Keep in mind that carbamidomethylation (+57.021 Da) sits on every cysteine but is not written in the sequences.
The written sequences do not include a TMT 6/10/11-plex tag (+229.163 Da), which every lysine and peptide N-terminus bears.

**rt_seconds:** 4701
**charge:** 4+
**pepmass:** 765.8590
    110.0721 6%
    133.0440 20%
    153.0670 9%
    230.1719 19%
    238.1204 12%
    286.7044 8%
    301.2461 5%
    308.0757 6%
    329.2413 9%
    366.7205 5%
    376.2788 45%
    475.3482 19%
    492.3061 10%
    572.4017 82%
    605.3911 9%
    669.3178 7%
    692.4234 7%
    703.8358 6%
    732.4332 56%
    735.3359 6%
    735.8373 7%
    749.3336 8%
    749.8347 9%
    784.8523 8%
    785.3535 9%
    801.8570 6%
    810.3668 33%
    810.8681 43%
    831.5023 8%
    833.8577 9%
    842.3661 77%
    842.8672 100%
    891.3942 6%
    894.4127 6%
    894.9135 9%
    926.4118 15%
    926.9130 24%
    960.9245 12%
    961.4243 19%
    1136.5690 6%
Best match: VYLSM(ox)SCNHCADPACM(ox)AVCPVK - near certain
Calculated mass: 3059.3871 Da; Cleavages seen: 14 of 21; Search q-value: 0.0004; Protein match: 4Fe-4S ferredoxin iron-sulfur binding domain protein (Dhaf_3360, B8G2M8); Organism: Desulfitobacterium hafniense; Measured neutral mass: 3059.407 Da; Order not shown by the fragments: M5-H9, P13-A14, C15-A17
Fragment annotation: 376.28 [y1], 475.35 [y2], 572.40 [y3], 286.70 [y3++], 732.43 [y4], 366.72 [y4++], 831.50 [y5], 329.24 [b1], 492.31 [b2], 605.39 [b3], 692.42 [b4], 669.32 [b9++], 749.33 [b10++], 784.85 [b11++], 842.37 [b12++], 926.41 [b14++], 1136.57 [b8-CH4SO], 833.86 [b12-NH3++], 301.25 [a1], 308.08 [internal CM(ox)], 110.07 [immonium H], 133.04 [immonium C(cam)], 230.17 [whole tag], 749.83 [b10++ isotope], 785.35 [b11++ isotope], 842.87 [b12++ isotope], 926.91 [b14++ isotope]

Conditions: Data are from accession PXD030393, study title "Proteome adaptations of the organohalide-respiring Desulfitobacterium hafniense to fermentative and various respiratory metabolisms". The origin of the sample is Desulfitobacterium hafniense DCB-2. Sample details: strain: DCB-2; material: cells; extract: OFF-Gel peptide fraction; fraction: 09. The proteins had been digested by trypsin. The fragmentation method was HCD, and the measurements were made on Orbitrap Fusion Lumos.